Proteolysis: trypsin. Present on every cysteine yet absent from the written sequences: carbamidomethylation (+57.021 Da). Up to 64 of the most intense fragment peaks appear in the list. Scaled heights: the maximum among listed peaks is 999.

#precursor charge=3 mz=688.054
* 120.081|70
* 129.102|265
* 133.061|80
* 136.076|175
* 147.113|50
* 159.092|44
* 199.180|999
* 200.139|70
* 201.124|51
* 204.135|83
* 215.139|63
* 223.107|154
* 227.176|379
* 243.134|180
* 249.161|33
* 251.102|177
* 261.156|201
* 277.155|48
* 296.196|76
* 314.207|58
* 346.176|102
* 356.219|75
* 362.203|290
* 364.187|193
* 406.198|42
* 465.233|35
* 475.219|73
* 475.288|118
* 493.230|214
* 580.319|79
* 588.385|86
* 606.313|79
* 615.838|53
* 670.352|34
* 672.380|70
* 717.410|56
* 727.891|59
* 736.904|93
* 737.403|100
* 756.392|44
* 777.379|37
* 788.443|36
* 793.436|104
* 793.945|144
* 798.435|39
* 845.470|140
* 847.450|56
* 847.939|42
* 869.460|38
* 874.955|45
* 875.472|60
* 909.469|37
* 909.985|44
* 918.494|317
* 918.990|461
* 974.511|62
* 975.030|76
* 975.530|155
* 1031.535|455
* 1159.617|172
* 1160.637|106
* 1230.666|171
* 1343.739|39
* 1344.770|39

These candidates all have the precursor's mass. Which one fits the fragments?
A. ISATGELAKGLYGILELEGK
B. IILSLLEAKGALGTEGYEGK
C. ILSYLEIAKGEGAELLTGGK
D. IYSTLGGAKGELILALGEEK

ILSYLEIAKGEGAELLTGGK, candidate C. Compare the matched b and y ions: 5 for A, 5 for B, 22 for C and 5 for D.

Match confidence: 99%
Fragment ions:
- 147.11: y1
- 204.14: y2
- 261.16: y3
- 362.20: y4
- 475.29: y5
- 717.41: y7
- 788.44: y8
- 845.47: y9
- 974.51: y10
- 1031.54: y11
- 1159.62: y12
- 580.32: y12++
- 1230.67: y13
- 615.84: y13++
- 1343.74: y14
- 672.38: y14++
- 736.90: y15++
- 793.44: y16++
- 918.49: y18++
- 975.03: y19++
- 227.18: b2
- 314.21: b3
- 129.10: y1-H2O
- 727.89: y15-H2O++
- 909.99: y18-NH3++
- 296.20: b3-H2O
- 199.18: a2
- 200.14: internal AK
- 201.12: internal LS
- 215.14: internal LT
- 223.11: internal SY-CO
- 243.13: internal LE
- 249.16: internal YL-CO
- 251.10: internal SY
- 277.16: internal YL
- 346.18: internal LSY-H2O
- 356.22: internal LEI
- 364.19: internal LSY
- 406.20: internal YLE
- 493.23: internal SYLE
- 136.08: immonium Y
- 737.40: y15++ 13C
- 918.99: y18++ 13C
- 975.53: y19++ 13C